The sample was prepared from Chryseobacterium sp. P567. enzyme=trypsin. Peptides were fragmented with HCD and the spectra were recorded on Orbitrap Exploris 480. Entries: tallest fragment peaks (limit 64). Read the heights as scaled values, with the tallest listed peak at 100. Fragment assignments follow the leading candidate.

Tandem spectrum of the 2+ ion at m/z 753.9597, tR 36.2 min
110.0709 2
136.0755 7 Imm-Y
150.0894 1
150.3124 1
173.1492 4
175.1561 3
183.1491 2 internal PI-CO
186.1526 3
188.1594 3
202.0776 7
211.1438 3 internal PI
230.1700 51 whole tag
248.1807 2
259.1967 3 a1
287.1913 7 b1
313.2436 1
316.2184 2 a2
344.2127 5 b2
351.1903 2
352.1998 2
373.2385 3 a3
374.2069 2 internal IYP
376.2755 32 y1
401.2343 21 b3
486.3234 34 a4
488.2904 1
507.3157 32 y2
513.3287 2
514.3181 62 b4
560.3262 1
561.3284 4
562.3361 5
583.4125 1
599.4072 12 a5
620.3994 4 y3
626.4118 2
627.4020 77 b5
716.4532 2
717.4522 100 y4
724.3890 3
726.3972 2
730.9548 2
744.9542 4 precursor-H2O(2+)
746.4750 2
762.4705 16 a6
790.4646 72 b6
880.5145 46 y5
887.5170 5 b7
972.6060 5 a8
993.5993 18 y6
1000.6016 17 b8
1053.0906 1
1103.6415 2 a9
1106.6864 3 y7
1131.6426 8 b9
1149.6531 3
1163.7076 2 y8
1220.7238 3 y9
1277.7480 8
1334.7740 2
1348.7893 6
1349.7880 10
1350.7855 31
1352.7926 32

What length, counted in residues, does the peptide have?
10 residues.

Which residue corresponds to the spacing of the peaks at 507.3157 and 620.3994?
The interval measures 113.0837 and matches leucine or isoleucine (L/I), residue mass 113.0841.

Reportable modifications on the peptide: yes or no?
Yes. What should be reported: a TMT 6/10/11-plex tag on the N-terminus and a TMT 6/10/11-plex tag on K10.

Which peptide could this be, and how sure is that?
(+229.16)-GGGIIYPIMK(+229.16) (99%)